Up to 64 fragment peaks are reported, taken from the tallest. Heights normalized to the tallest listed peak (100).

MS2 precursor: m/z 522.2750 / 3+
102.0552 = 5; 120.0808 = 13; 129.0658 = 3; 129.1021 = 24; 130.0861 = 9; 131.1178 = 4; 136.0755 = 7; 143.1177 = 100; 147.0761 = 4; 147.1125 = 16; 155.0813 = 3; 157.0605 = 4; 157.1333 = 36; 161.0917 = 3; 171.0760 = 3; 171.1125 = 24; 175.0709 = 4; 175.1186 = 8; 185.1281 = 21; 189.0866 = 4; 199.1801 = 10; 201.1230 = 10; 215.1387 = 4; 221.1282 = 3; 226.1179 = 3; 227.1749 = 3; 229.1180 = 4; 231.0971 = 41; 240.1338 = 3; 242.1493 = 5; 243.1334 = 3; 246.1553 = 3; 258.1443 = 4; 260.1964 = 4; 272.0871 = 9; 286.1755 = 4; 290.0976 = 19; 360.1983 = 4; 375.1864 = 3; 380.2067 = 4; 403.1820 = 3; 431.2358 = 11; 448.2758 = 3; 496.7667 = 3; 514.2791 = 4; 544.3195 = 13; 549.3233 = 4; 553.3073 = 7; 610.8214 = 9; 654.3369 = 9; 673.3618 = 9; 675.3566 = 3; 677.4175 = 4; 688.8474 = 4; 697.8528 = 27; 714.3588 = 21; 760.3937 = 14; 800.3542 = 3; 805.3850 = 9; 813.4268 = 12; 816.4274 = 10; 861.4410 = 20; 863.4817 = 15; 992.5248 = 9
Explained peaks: 147.1125 is y1 +K; 260.1964 is y2 +L; 448.2758 is y4 +TS; 549.3233 is y5 +T; 677.4175 is y6 +K; 863.4817 is y8 +GE; 992.5248 is y9 +E; 496.7667 is y9++; 553.3073 is y10++ +L; 610.8214 is y11++ +D; 654.3369 is y12++ +S; 697.8528 is y13++ +S; 171.1125 is b2 +GL; 258.1443 is b3 +S; 129.1021 is y1-H2O; 130.0861 is y1-NH3; 688.8474 is y13-H2O++; 240.1338 is b3-H2O; 143.1177 is a2; 272.0871 is internal SSD-H2O; 290.0976 is internal SSD; 403.1820 is internal LSSD; 102.0552 is imm E
Proposed sequence: GLSSDLEGEKTTSLK
Chance of being right: 99%
PTMs: none
Theoretical neutral mass: 1563.7992 Da
Mass error: +2.5 ppm
Intensity explained: 47%
Backbone bonds with an ion: 11 of 14
Protein's organism: Homo sapiens

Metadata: This one is from Homo sapiens. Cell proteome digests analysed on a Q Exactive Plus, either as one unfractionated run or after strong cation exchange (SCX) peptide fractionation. Sample details: method: strong cation exchange fractionation; extract: strong cation exchange peptide fraction; fraction: SCX fraction 4. The digesting enzyme was trypsin. Fragmentation was done with HCD.